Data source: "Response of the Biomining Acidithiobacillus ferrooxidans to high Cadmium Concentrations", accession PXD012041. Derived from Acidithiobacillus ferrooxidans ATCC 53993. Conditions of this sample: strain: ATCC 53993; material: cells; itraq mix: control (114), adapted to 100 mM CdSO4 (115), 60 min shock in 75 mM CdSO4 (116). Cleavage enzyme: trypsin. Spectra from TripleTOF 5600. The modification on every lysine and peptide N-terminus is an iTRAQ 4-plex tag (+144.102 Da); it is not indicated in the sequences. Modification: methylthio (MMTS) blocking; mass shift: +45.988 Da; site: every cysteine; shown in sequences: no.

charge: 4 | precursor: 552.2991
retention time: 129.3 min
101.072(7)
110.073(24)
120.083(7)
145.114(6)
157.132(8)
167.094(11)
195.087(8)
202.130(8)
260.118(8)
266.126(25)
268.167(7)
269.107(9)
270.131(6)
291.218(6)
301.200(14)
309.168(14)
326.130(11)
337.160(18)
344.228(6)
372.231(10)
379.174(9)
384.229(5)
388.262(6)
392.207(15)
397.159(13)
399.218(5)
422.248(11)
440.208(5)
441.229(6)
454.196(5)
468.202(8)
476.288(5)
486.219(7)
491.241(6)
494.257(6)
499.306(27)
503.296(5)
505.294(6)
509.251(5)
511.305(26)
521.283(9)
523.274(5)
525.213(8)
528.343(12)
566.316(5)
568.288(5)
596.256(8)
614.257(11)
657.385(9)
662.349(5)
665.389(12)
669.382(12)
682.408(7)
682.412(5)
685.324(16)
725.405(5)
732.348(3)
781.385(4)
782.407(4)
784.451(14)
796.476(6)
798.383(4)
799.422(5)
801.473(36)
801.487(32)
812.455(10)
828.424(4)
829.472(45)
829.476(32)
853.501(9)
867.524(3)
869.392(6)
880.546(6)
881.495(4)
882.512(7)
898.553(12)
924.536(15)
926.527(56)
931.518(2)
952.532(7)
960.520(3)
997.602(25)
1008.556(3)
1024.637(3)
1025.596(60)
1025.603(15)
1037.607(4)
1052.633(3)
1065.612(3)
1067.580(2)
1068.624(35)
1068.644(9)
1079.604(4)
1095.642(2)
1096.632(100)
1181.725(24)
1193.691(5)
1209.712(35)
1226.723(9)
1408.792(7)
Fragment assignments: Imm-Q at 101.072, Imm-H at 110.073, Imm-F at 120.083, b1 at 202.130, int(AGH) at 266.126, b2 at 301.200, int(AAGH) at 337.160, b3 at 372.231, y4-18 at 468.202, y4 at 486.219, b4-17 at 511.305, b4 at 528.343, y6 at 614.257, b6-17 at 665.389, b12^2+ at 669.382, b6 at 682.412, y8 at 798.383, b7-17 at 812.455, b7 at 829.476, b8 at 926.527, a9 at 997.602, b9-17 at 1008.556, b9 at 1025.603, a10 at 1068.644, b10-17 at 1079.604, b10 at 1096.632, a11 at 1181.725, b11 at 1209.712, b13 at 1408.792
Peptide call: GVARPGFPVALQALAAGHMQA
Certainty: secure, 99%
Also possible: nothing close
Modifications: only the fixed ones
Elemental formula: C96[13C]3H160N29[15N]O25S
Monoisotopic mass: 2205.1963 Da
Error: -13.1 ppm
Share of listed intensity explained: 44%
Cleavages seen: 14 of 20
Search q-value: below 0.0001
Protein's organism: Acidithiobacillus ferrooxidans